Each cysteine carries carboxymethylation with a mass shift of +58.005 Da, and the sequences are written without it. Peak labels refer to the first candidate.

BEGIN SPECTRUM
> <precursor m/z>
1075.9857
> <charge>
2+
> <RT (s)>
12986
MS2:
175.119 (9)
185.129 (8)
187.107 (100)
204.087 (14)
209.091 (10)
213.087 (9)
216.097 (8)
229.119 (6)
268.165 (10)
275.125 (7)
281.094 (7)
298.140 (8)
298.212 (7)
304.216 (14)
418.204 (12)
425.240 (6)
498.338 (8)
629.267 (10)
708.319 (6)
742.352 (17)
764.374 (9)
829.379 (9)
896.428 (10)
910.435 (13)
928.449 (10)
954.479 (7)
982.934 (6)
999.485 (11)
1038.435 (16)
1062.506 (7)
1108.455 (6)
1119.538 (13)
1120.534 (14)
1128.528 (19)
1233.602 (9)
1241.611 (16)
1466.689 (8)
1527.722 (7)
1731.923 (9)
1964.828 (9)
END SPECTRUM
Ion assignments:
* 187.107 = y2+
* 1128.528 = b10+
* 742.352 = b6+
* 1241.611 = b11+
* 910.435 = b8-H2O+
* 999.485 = b9+
* 629.267 = b5+
* 928.449 = b8+
* 829.379 = b7+
* 764.374 = b14++
* 216.097 = TN internal
* 298.140 = y3-H2O+
* 1527.722 = b14+
* 982.934 = b17++
Interpretation: AYHEQLSVAEITNACFEPA [0.99]
Modified residues: only the fixed ones
Theoretical neutral mass: 2149.9626 Da
Precursor error: -2.7 ppm
Bonds covered: 9 of 18
Neutral mass: 2149.957 Da

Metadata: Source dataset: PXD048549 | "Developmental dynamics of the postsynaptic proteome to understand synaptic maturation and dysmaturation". Species in the dataset: Callithrix jacchus and Mus musculus. The sample: health: normal; time: adult; extract: postsynaptic density fraction. Peptides were generated by digestion with trypsin. Tandem mass spectra were obtained on Q Exactive HF-X by means of HCD fragmentation.